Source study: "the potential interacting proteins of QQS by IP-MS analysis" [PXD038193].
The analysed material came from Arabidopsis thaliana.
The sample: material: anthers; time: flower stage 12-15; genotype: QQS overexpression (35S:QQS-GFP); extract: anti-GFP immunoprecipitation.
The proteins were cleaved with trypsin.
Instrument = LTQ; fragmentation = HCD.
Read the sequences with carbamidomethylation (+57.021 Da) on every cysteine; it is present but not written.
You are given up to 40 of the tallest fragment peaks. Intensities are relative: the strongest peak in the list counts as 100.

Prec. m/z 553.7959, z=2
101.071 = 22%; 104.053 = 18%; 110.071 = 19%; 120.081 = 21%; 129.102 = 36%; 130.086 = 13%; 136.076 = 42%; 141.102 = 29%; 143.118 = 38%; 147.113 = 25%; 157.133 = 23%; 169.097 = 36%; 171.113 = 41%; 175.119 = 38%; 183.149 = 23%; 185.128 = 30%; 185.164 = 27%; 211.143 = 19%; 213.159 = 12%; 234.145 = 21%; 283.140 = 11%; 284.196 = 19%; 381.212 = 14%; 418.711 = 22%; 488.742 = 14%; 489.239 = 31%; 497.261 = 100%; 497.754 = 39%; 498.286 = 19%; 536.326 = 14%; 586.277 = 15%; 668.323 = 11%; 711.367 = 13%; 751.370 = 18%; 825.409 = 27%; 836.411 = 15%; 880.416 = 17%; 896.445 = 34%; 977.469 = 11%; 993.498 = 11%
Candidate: LPANSSGVFSK (0.99)
Formula: C49H79N13O16
Monoisotopic mass: 1105.5768 Da
Share of listed intensity explained: 29%
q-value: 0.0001
Source protein: Protein ENDOPLASMIC RETICULUM-ARRESTED PEN3 (EAP3, Q9S7R7)
Location: 70-80
Protein's organism: Arabidopsis thaliana
Neutral mass: 1105.577 Da
Order taken from the database: S5-V8
Fragment matches: 129.102 = y1-H2O, 896.445 = y9, 825.409 = y8, 147.113 = y1, 183.149 = a2, 120.081 = immonium F, 234.145 = y2, 211.143 = b2, 381.212 = y3, 488.742 = y10-NH3 2+, 130.086 = y1-NH3, 711.367 = y7, 283.140 = int(PAN), 993.498 = y10